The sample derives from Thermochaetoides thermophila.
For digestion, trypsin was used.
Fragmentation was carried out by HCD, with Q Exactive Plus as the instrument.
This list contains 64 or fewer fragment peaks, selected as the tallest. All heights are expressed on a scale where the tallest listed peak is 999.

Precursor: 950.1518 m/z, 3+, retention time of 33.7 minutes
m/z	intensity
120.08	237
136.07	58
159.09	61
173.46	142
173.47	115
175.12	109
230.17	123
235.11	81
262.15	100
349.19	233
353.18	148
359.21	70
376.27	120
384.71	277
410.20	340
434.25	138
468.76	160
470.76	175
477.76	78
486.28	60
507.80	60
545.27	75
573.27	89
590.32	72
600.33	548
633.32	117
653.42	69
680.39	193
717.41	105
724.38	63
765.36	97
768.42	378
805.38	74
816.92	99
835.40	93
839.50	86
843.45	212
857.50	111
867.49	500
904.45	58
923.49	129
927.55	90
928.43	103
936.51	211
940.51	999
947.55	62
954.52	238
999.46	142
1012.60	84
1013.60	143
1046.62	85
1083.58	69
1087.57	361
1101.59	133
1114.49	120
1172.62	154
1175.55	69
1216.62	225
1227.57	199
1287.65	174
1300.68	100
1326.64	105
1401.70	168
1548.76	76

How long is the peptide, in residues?
It contains 24 residues.

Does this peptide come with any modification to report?
Yes, the peptide is modified: a TMT 6/10/11-plex tag on the N-terminus.

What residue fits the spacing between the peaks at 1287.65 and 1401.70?
The observed gap, 114.05, agrees with the residue mass of asparagine (N), 114.04.

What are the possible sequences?
[TMT6plex]-AANNPAVSFAQFNAEFPPISELER (very high, 99%)

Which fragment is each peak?
175.12,y1
633.32,y5
843.45,y7
940.51,y8
470.76,y8++
1087.57,y9
1216.62,y10
1287.65,y11
1401.70,y12
1548.76,y13
486.28,b3
600.33,b4
768.42,b6
867.49,b7
954.52,b8
1101.59,b9
1172.62,b10
1300.68,b11
923.49,y8-NH3
936.51,b8-H2O
1083.58,b9-H2O
839.50,a7
235.11,int. SF
120.08,imm F
230.17,tag ion

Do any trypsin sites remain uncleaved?
None present.

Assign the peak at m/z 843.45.
The ion y7 gives the peak at m/z 843.45; it corresponds to the last 7 residues (PISELER), charge 1+.

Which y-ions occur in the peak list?
y1, y5, y7, y8, y9, y10, y11, y12 and y13.

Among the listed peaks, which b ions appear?
b3, b4, b6, b7, b8, b9, b10 and b11.